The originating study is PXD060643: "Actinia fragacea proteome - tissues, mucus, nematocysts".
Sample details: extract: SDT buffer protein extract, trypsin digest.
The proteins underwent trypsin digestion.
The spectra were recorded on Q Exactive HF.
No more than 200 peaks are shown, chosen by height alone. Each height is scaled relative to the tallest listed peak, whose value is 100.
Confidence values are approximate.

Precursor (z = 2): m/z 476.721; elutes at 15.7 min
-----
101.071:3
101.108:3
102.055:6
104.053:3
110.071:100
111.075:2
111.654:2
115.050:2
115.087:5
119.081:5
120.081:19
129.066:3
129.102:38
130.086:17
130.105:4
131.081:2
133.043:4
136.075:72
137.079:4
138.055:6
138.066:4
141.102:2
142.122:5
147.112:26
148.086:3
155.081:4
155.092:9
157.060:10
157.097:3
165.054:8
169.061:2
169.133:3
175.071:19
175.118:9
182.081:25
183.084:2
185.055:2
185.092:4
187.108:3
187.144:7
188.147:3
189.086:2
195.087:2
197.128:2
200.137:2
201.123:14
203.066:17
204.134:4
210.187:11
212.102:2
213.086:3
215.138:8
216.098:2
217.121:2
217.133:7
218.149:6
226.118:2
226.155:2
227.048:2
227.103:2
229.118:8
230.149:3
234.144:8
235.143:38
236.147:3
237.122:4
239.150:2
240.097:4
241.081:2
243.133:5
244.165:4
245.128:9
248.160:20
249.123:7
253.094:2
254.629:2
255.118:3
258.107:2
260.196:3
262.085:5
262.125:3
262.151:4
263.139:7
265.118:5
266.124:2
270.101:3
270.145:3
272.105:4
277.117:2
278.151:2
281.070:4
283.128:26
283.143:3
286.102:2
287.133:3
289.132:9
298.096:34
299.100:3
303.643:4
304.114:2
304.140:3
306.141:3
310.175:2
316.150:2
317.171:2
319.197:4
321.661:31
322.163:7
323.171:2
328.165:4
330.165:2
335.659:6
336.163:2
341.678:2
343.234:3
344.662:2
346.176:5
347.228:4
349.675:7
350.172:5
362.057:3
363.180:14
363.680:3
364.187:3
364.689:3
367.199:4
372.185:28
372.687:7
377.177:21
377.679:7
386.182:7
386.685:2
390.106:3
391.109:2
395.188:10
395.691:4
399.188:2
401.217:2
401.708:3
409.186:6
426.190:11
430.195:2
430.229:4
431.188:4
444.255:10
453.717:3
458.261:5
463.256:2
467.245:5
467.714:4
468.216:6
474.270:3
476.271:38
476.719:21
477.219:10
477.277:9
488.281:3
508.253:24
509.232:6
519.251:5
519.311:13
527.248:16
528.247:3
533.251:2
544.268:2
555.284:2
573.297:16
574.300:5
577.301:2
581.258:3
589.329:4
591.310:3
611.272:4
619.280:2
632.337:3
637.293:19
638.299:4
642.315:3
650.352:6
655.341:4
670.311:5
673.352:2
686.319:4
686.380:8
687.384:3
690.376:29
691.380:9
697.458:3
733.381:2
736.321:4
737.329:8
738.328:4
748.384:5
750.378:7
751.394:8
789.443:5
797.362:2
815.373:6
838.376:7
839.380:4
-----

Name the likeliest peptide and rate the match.
HC(cam)KPFTY
Conf.: probable

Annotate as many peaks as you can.
182.08 y1 +Y | 283.13 y2 +T | 430.20 y3 +F | 527.25 y4 +P | 655.34 y5 +K | 815.37 y6 +C(cam) | 298.10 b2 +HC(cam) | 426.19 b3 +K | 262.13 b4(2+) +P | 670.31 b5 +F | 335.66 b5(2+) | 386.18 b6(2+) +T | 265.12 y2-H2O | 797.36 y6-H2O | 399.19 y6-H2O(2+) | 377.18 b6-H2O(2+) | 270.10 a2 | 642.32 a5 | 467.71 parent-H2O(2+) | 476.72 parent(2+) | 328.17 internal PFT-H2O | 346.18 internal PFT | 474.27 internal KPFT | 533.25 internal C(cam)KPF | 101.11 immonium K | 110.07 immonium H | 120.08 immonium F | 133.04 immonium C(cam) | 136.08 immonium Y | 111.08 immonium H M+1 | 137.08 immonium Y M+1 | 183.08 y1 M+1 | 299.10 b2 M+1 | 336.16 b5(2+) M+1 | 377.68 b6-H2O(2+) M+1 | 386.69 b6(2+) M+1 | 477.22 parent(2+) M+1 | 528.25 y4 M+1

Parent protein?
KappaPI-actitoxin-Avd3e-like (LOC116295041, A0A6P8HTQ4, Actinia tenebrosa), residues 105 to 111.

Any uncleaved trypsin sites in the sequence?
No site was missed.

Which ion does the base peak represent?
The signal at m/z 110.071 corresponds to immonium H, namely the immonium ion of histidine.